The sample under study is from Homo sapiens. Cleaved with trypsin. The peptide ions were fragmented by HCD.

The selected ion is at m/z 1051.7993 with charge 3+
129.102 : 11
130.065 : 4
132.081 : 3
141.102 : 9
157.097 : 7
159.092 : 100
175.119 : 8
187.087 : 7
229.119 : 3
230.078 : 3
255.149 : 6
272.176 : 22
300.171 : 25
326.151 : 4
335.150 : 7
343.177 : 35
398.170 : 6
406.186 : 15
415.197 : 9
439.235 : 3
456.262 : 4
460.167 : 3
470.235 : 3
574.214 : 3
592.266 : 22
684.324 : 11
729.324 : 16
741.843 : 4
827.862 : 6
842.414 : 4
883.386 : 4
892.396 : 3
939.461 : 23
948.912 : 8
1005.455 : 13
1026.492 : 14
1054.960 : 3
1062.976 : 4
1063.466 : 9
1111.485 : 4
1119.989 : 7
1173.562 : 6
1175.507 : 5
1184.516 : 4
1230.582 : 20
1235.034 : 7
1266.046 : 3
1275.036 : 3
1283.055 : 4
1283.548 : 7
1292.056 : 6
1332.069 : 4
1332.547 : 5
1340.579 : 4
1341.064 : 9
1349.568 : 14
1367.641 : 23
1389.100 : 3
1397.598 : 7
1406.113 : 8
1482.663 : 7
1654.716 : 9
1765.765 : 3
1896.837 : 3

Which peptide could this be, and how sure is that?
[Carbamyl]-LWLDNTENDLNQGDDHGFSPLHWAC[Carbamidomethyl]R - near certain, 99%

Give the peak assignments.
  175.119 y1
  335.150 y2
  406.186 y3
  592.266 y4
  729.324 y5
  842.414 y6
  939.461 y7
  470.235 y7^2+
  1026.492 y8
  1173.562 y9
  1230.582 y10
  1367.641 y11
  684.324 y11^2+
  1482.663 y12
  741.843 y12^2+
  1654.716 y14
  827.862 y14^2+
  948.912 y16^2+
  1005.455 y17^2+
  1062.976 y18^2+
  1119.989 y19^2+
  1184.516 y20^2+
  1235.034 y21^2+
  1292.056 y22^2+
  1349.568 y23^2+
  1406.113 y24^2+
  157.097 b1
  343.177 b2
  456.262 b3
  883.386 y15-NH3^2+
  1111.485 y19-NH3^2+
  1175.507 y20-H2O^2+
  1283.055 y22-H2O^2+
  1283.548 y22-NH3^2+
  1341.064 y23-NH3^2+
  1397.598 y24-NH3^2+
  129.102 a1
  229.119 LD internal
  230.078 DN internal
  272.176 WL-CO internal
  300.171 WL internal
  415.197 WLD internal
  460.167 DNTE internal
  159.092 imm. W

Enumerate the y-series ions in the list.
y1, y2, y3, y4, y5, y6, y7, y8, y9, y10, y11, y12, y14, y16, y17, y18, y19, y20, y21, y22, y23 and y24.